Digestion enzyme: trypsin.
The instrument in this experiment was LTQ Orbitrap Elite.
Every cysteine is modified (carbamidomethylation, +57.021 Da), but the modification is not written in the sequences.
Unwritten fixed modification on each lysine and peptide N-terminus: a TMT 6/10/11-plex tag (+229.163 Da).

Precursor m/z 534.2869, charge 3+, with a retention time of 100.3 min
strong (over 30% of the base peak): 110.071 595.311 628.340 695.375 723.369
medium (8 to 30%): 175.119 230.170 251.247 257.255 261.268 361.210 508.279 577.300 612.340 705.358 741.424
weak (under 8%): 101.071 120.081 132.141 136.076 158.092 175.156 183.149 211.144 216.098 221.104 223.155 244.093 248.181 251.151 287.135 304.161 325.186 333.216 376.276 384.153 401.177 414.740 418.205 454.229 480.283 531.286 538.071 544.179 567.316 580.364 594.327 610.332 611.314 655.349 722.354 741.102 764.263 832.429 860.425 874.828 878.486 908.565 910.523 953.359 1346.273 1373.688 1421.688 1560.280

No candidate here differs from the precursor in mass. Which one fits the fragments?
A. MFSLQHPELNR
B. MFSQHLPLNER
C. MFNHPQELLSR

B, MFSQHLPLNER.

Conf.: secure, 99%
Fragment ions:
| m/z | ion |
|---|---|
| 175.119 | y1 +R |
| 304.161 | y2 +E |
| 418.205 | y3 +N |
| 531.286 | y4 +L |
| 628.340 | y5 +P |
| 741.424 | y6 +L |
| 878.486 | y7 +H |
| 361.210 | b1 +M |
| 508.279 | b2 +F |
| 595.311 | b3 +S |
| 723.369 | b4 +Q |
| 860.425 | b5 +H |
| 158.092 | y1-NH3 |
| 287.135 | y2-NH3 |
| 401.177 | y3-NH3 |
| 610.332 | y5-H2O |
| 611.314 | y5-NH3 |
| 577.300 | b3-H2O |
| 705.358 | b4-H2O |
| 333.216 | a1 |
| 480.283 | a2 |
| 567.316 | a3 |
| 695.375 | a4 |
| 832.429 | a5 |
| 183.149 | int(LP-CO) |
| 211.144 | int(LP) |
| 216.098 | int(SQ) |
| 223.155 | int(HL-CO) |
| 244.093 | int(NE) |
| 251.151 | int(HL) |
| 325.186 | int(PLN) |
| 454.229 | int(PLNE) |
| 101.071 | immonium Q |
| 110.071 | immonium H |
| 120.081 | immonium F |
| 230.170 | cleaved tag |